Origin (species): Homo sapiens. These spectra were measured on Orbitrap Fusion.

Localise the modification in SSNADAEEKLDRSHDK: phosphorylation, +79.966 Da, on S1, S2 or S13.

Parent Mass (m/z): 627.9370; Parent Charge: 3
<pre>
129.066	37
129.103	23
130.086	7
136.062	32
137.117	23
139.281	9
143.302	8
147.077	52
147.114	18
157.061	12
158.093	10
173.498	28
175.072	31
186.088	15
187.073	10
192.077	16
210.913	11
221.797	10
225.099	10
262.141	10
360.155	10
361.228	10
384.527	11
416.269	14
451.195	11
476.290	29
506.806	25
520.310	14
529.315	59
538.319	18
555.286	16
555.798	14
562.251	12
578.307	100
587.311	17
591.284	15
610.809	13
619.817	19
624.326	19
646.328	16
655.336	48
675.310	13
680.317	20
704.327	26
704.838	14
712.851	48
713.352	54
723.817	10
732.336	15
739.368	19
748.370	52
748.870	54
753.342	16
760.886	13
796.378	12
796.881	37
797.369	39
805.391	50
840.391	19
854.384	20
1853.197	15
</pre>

The modification must be on S13, not on S2, to fit b2 at 175.072, y11^2 at 704.327 and y13^2 at 797.369. On the basis of b2 at 175.072, y11^2 at 704.327 and y13^2 at 797.369, the site that fits is S13, not S1. The modification is placed on S13, which gives SSNADAEEKLDRS(+79.97)HDK.

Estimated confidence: 99%
Fragment ions: y1-18 at 129.103; y1-17 at 130.086; a2 at 147.077; y1 at 147.114; b2-18 at 157.061; b2 at 175.072; y2 at 262.141; b4 at 360.155; y9-98^2 at 555.286; y10-98^2 at 619.817; y5-98 at 624.326; y11-98^2 at 655.336; y11^2 at 704.327; y11^2 iso1 at 704.838; y12-98^2 at 712.851; y12-98^2 iso1 at 713.352; y6-98 at 739.368; y13-98^2 at 748.370; y13-98^2 iso1 at 748.870; y12-17^2 at 753.342; y13^2 at 797.369; y14-98^2 at 805.391; y14^2 at 854.384